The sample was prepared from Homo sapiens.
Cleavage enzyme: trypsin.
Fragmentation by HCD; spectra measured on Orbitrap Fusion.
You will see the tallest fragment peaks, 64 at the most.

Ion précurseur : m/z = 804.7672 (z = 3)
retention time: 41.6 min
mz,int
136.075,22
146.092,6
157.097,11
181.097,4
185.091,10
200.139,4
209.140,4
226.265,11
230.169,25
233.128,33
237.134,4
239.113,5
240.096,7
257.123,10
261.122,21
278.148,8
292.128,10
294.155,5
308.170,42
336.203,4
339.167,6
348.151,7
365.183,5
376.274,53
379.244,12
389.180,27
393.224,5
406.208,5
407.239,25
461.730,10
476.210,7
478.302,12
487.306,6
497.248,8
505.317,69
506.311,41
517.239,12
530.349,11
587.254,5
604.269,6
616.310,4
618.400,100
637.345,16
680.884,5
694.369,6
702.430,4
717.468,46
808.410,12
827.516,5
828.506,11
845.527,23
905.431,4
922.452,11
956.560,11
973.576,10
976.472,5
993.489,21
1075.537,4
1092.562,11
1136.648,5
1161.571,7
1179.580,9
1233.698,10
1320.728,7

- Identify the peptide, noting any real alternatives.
  LGHVVMGNNAVSPYQQVIEK[TMT6plex], very high, 99%

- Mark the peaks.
  imm Y 136.075 | int. SP-CO 157.097 | int. SP 185.091 | int. HV-CO 209.140 | intact tag 230.169 | int. PY-CO 233.128 | int. HV 237.134 | int. QQ 257.123 | int. PY 261.122 | int. YQ 292.128 | int. GHV 294.155 | b3 308.170 | int. HVV 336.203 | y1 376.274 | a4 379.244 | int. PYQ 389.180 | int. GHVV 393.224 | b4 407.239 | b9^2 461.730 | int. SPYQ 476.210 | y2-H2O 487.306 | b10^2 497.248 | y2 505.317 | b5 506.311 | int. PYQQ 517.239 | int. PYQQV 616.310 | y3 618.400 | b6 637.345 | b7 694.369 | y4 717.468 | b8 808.410 | y5-H2O 827.516 | y5-NH3 828.506 | y5 845.527 | b9-NH3 905.431 | b9 922.452 | y6-NH3 956.560 | y6 973.576 | b10-NH3 976.472 | b10 993.489 | b11-NH3 1075.537 | b11 1092.562 | y7 1136.648 | b12-H2O 1161.571 | b12 1179.580 | y8 1233.698 | y9 1320.728

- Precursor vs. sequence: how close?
  The theoretical value, m/z 804.7684, yields a relative error of -1.5 ppm.

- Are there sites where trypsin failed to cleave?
  There are none.